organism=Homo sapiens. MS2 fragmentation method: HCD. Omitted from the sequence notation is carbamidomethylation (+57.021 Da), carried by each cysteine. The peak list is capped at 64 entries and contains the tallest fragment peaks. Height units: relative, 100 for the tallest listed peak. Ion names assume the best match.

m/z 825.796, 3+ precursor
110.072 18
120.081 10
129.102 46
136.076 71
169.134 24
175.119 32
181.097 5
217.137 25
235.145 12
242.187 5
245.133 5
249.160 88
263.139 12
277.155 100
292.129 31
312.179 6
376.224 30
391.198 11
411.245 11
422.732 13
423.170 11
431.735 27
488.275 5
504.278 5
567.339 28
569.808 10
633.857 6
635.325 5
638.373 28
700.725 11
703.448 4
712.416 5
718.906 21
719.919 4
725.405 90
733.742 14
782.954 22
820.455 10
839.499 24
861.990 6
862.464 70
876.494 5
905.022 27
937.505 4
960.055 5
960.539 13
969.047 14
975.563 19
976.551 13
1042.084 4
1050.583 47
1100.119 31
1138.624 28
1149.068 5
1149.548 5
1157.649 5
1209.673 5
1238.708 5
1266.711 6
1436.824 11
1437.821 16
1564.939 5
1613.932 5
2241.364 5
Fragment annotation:
175.12,y1 +R
312.18,y2 +H
411.25,y3 +V
567.34,y5 +GV
638.37,y6 +A
725.41,y7 +S
862.46,y8 +H
431.74,y8 2+
975.56,y9 +I
488.28,y9 2+
1138.62,y10 +Y
569.81,y10 2+
1266.71,y11 +K
633.86,y11 2+
1436.82,y13 +GL
718.91,y13 2+
782.95,y14 2+ +K
839.50,y15 2+ +L
905.02,y16 2+ +M
969.05,y17 2+ +Q
1050.58,y18 2+ +Y
700.73,y18 3+
1100.12,y19 2+ +V
733.74,y19 3+
277.16,b2 +YL
376.22,b3 +V
1209.67,b10
1613.93,b13 +KYI
422.73,y8-H2O 2+
960.06,y17-H2O 2+
960.54,y17-NH3 2+
1042.08,y18-NH3 2+
249.16,a2
217.14,ML-CO internal
235.15,VY-CO internal
242.19,LK internal
245.13,ML internal
263.14,VY internal
292.13,YQ internal
391.20,VYQ internal
423.17,YQM internal
110.07,H immonium
136.08,Y immonium
1437.82,y13 iso1
Sequences that fit:
1) YLVYQMLKGLKYIHSAGVVHR 0.99
Modified residues: none
Intensity explained: 86%
Cleavages seen: 17 of 20
Organism: Homo sapiens
Precursor neutral mass: 2474.366 Da
Residues the ladder does not order: Y1-L2, G9-L10, G17-V18